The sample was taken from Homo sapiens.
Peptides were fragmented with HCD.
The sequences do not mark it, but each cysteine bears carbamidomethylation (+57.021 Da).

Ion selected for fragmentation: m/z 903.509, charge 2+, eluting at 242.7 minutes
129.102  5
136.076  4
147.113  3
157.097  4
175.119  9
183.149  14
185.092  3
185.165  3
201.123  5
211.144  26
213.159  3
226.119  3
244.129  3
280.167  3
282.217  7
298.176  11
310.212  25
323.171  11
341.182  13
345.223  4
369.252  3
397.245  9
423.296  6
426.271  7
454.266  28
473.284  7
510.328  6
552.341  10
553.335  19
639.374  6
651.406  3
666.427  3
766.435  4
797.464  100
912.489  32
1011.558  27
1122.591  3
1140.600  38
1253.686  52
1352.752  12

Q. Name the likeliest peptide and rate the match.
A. [+43.0058]-LSPLVLEVDPNIQAVR
Confidence: 99%
Runners-up: n/a

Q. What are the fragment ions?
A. a1 = 129.102, b1 = 157.097, y1 = 175.119, internal PL-CO = 183.149, internal SP = 185.092, internal LV-CO = 185.165, internal PL = 211.144, internal LV = 213.159, b2-H2O = 226.119, b2 = 244.129, internal SPL-H2O = 280.167, internal SPL = 298.176, internal PLV = 310.212, b3-H2O = 323.171, b3 = 341.182, y3 = 345.223, internal SPLV = 397.245, internal PLVL = 423.296, a4 = 426.271, b4 = 454.266, y4 = 473.284, internal PLVLE = 552.341, b5 = 553.335, internal PLVLEV = 651.406, y7 = 797.464, y8 = 912.489, y9 = 1011.558, y10-H2O = 1122.591, y10 = 1140.600, y11 = 1253.686, y12 = 1352.752

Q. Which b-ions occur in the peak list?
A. b1, b2, b3, b4 and b5.

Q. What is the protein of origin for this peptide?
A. Keratin, type II cytoskeletal 8 (KRT8, P05787), residues 73 to 88.

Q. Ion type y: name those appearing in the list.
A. y1, y3, y4, y7, y8, y9, y10, y11 and y12.